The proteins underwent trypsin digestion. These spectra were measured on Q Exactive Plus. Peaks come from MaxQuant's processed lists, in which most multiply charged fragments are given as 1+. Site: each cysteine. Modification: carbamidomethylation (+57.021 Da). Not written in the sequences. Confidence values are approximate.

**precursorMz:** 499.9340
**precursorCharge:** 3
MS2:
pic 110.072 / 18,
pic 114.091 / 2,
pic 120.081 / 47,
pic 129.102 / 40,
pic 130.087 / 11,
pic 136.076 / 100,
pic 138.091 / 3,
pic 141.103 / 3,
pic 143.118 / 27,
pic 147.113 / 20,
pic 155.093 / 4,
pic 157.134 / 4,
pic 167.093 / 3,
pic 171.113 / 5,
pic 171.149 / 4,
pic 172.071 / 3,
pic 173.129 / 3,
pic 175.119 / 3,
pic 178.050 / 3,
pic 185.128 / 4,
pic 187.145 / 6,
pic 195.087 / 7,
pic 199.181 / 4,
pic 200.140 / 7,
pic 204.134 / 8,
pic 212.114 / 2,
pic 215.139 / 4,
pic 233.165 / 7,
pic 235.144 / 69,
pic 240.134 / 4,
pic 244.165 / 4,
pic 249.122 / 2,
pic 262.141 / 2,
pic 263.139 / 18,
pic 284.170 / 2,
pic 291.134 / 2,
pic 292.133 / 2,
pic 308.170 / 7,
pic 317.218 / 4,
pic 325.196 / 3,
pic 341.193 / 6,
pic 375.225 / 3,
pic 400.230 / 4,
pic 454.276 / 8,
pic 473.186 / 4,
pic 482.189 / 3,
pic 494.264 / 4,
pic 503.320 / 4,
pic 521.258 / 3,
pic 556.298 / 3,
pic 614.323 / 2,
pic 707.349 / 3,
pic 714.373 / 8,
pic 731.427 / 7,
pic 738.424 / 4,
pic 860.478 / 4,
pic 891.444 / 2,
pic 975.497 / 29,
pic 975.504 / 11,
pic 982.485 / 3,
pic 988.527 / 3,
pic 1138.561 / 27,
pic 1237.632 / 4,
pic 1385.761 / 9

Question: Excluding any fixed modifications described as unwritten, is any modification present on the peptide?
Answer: Yes. The peptide carries the following: deamidation on N5.

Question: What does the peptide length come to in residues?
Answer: The peptide is 12 residues long.

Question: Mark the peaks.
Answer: 120.081 Imm-F; 129.102 y1-H2O; 130.087 y1-NH3; 136.076 Imm-Y; 147.113 y1; 233.165 a2; 235.144 internal VY-CO; 262.141 y2; 263.139 internal VY; 375.225 y3; 473.186 internal N[+0.9840]EEV; 494.264 parent-NH3^3; 503.320 y4; 731.427 y6; 860.478 y7; 975.497 y8; 1138.561 y9; 1237.632 y10

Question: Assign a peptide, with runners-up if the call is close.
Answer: {"FIVYN[+0.9840]EEVKIDK": "99%"}